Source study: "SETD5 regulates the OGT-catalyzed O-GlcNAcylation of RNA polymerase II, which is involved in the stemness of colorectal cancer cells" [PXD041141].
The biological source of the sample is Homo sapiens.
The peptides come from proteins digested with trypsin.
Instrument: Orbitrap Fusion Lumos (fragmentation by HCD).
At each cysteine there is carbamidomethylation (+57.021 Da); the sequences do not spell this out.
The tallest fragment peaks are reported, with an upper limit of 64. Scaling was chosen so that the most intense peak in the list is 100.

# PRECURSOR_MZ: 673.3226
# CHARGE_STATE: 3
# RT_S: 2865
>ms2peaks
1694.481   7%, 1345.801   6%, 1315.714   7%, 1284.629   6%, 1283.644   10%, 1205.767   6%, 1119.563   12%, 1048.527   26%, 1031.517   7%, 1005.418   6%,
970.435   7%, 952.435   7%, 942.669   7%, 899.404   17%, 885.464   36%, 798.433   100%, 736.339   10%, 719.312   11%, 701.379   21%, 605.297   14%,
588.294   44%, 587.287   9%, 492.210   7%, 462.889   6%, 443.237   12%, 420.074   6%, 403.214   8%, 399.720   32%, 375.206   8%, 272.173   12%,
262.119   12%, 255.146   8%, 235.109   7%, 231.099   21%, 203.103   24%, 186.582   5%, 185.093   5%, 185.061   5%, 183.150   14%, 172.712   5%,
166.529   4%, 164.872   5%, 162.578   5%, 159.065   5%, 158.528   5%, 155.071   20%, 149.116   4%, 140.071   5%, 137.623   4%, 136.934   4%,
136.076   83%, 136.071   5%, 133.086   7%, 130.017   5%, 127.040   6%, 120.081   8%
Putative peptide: TEFNLMYAYSPLNAMPR, 99%
Theoretical neutral mass: 2016.9438 Da | Backbone bonds with an ion: 12 of 16 | Protein: Histone-lysine N-methyltransferase SETD5 (SETD5, Q9C0A6) | Residues: 979-995 | Taxon: Homo sapiens | Order not fixed by the main ion series: T1-E2, F3-N4, N13-A14, P16-R17
Ion assignments: 120.081 = imm(F), 136.076 = imm(Y), 185.093 = int(SP), 203.103 = a2, 231.099 = b2, 235.109 = int(YA), 255.146 = y2-NH3, 262.119 = int(FN), 272.173 = y2, 375.206 = int(FNL), 399.720 = y7 2+, 403.214 = y3, 443.237 = y8 2+, 492.210 = b4, 587.287 = b5-H2O, 588.294 = y5, 605.297 = b5, 701.379 = y6, 719.312 = b6-NH3, 736.339 = b6, 798.433 = y7, 885.464 = y8, 899.404 = b7, 952.435 = b8-H2O, 970.435 = b8, 1048.527 = y9, 1119.563 = y10